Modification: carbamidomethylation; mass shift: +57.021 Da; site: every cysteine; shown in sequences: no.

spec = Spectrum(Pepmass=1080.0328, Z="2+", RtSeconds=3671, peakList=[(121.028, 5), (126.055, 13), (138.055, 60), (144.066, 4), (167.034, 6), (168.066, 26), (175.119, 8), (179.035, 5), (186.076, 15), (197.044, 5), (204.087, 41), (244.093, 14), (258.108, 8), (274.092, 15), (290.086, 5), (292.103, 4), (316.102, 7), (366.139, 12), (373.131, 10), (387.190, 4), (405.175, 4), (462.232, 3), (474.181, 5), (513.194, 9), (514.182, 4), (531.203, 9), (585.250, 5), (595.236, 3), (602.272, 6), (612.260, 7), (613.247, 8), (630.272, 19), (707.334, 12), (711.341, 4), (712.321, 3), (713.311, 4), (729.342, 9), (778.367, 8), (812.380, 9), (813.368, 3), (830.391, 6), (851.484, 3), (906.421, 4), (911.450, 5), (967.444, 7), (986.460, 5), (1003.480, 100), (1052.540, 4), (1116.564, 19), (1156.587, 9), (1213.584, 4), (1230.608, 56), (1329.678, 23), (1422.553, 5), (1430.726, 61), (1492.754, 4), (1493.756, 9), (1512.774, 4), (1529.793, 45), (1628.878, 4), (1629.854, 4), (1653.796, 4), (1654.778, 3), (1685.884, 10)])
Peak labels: {"175.119": "y1", "244.093": "b2", "258.108": "int(QE)", "373.131": "b3", "387.190": "int(ETGV)", "462.232": "y4", "474.181": "b4", "513.194": "b5-H2O", "514.182": "b5-NH3", "531.203": "b5", "612.260": "b6-H2O", "613.247": "b6-NH3", "630.272": "b6", "707.334": "y7", "712.321": "b7-NH3", "729.342": "b7", "778.367": "y8", "812.380": "b8-H2O", "813.368": "b8-NH3", "830.391": "b8", "906.421": "y9", "911.450": "b9-H2O", "986.460": "y10-NH3", "1003.480": "y10", "1116.564": "y11", "1156.587": "b11", "1213.584": "y12-NH3", "1230.608": "y12", "1329.678": "y13", "1430.726": "y14", "1512.774": "y15-NH3", "1529.793": "y15", "1628.878": "y16", "1685.884": "y17"}
Match: DQETGVVTVNLPQAGSTSAER (prob. 99%)
Error: +0.4 ppm
Explained intensity: 63%
Cleavages seen: 15 of 20
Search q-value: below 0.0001
Observed mass: 2158.051 Da
Order not shown by the fragments: D1-Q2, G15-T17, S18-E20

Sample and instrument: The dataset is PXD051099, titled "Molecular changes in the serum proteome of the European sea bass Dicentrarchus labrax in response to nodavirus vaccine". Source organism: Dicentrarchus labrax. Experimental condition: material: blood serum. The protease used was trypsin. Instrument used: Orbitrap Exploris 480.